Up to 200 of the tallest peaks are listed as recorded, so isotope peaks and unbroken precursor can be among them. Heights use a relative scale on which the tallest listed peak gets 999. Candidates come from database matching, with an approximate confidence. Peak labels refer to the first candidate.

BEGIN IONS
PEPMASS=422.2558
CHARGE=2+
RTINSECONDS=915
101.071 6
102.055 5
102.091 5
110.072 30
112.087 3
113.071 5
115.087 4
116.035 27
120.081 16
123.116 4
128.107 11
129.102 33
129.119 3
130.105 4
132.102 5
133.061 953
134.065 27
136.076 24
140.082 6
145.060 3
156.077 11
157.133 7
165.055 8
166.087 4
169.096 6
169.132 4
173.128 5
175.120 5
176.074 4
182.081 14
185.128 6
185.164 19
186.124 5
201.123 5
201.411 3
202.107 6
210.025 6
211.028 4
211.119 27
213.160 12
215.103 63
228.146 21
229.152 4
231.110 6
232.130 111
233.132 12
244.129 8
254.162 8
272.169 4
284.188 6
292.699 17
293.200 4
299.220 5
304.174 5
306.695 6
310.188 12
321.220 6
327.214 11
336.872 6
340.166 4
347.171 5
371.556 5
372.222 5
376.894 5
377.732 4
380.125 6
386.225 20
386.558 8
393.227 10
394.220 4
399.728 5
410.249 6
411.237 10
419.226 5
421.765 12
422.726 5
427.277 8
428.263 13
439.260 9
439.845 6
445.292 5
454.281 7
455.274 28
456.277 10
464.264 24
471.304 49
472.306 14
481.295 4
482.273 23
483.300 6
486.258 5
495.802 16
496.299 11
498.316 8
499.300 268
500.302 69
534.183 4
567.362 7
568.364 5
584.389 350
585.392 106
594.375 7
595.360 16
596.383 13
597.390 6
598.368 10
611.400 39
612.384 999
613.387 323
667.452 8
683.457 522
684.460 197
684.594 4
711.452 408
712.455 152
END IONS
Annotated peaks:
| m/z | ion |
|---|---|
| 112.09 | imm. R-NH3 |
| 116.04 | y1-NH3 |
| 133.06 | y1 |
| 134.07 | y1 M+1 |
| 157.13 | internal AL-CO |
| 173.13 | internal VT-CO |
| 185.13 | internal AL |
| 185.16 | internal LV-CO |
| 201.12 | internal VT |
| 211.12 | b2-NH3 |
| 213.16 | internal LV |
| 215.10 | y2-NH3 |
| 228.15 | b2 |
| 229.15 | b2 M+1 |
| 232.13 | y2 |
| 233.13 | y2 M+1 |
| 299.22 | a3 |
| 306.70 | b6++ |
| 310.19 | b3-NH3 |
| 327.21 | b3 |
| 377.73 | y7-H2O++ |
| 410.25 | b4-H2O |
| 411.24 | b4-NH3 |
| 428.26 | b4 |
| 471.30 | a5 |
| 472.31 | a5 M+1 |
| 482.27 | b5-NH3 |
| 499.30 | b5 |
| 500.30 | b5 M+1 |
| 584.39 | a6 |
| 585.39 | a6 M+1 |
| 594.38 | b6-H2O |
| 595.36 | b6-NH3 |
| 612.38 | b6 |
| 613.39 | b6 M+1 |
| 683.46 | a7 |
| 684.46 | a7 M+1 |
| 711.45 | b7 |
| 712.46 | b7 M+1 |
Peptide candidates:
1. ARVTALVN, probability 99%
Mods: none | Precursor mass error: -0.4 ppm | Share of listed intensity explained: 88% | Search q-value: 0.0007 | Organism: Bos taurus | Termini: one end was not made by the enzyme

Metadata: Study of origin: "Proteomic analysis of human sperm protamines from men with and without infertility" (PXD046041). Source species: Homo sapiens. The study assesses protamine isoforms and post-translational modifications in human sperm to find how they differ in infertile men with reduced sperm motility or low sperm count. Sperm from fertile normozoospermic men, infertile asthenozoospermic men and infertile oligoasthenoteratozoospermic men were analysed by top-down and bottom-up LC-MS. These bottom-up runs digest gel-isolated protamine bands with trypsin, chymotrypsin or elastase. Sample details: material: sperm; extract: acid-extracted protamines, gel bands of protamine 1 and 2. Protease for the digest: chymotrypsin. Recorded on Orbitrap Fusion Lumos.